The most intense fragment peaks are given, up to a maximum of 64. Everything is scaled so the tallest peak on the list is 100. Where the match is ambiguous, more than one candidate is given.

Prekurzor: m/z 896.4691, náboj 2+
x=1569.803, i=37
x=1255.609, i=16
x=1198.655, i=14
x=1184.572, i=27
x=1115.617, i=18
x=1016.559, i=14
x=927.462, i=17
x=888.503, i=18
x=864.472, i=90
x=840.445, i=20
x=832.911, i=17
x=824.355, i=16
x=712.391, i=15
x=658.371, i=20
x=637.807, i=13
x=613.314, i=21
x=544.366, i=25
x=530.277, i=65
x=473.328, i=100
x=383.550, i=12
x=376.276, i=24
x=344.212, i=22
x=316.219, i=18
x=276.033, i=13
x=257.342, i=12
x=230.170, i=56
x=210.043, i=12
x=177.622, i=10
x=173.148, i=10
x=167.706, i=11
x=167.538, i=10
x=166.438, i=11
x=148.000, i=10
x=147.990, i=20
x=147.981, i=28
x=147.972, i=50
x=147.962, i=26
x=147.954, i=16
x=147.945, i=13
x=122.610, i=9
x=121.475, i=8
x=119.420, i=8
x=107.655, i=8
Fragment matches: 376.276 y1+ +K(tmt), 473.328 y2+ +P, 544.366 y3+ +A, 888.503 y6+ +SQE, 1016.559 y7+ +Q, 1115.617 y8+ +V, 344.212 b1+ +(tmt)-N, 530.277 b3+ +AD, 1198.655 y9-CH4SO+, 613.314 b4-CH4SO+, 840.445 b6-CH4SO+, 1184.572 b9-CH4SO+, 1255.609 b10-CH4SO+, 316.219 a1+, 864.472 precursor-CH4SO++, 230.170 tag ion
Candidate: (tmt)-NADM(ox)VQSQEAPK(tmt)
Match confidence: confident, 99%
Modifications: a TMT 6/10/11-plex tag on the N-terminus, oxidation on M4 and a TMT 6/10/11-plex tag on K12; Chemical formula: C69[13C]8H128N18[15N]2O26S; Monoisotopic mass: 1790.9238 Da; Bonds covered: 8 of 11; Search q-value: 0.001; Precursor neutral mass: 1790.924 Da

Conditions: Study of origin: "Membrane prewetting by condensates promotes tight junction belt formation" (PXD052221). The sample originates from Canis lupus familiaris. Enzyme used for proteolysis: trypsin. Tandem mass spectra were obtained on Orbitrap Fusion Lumos.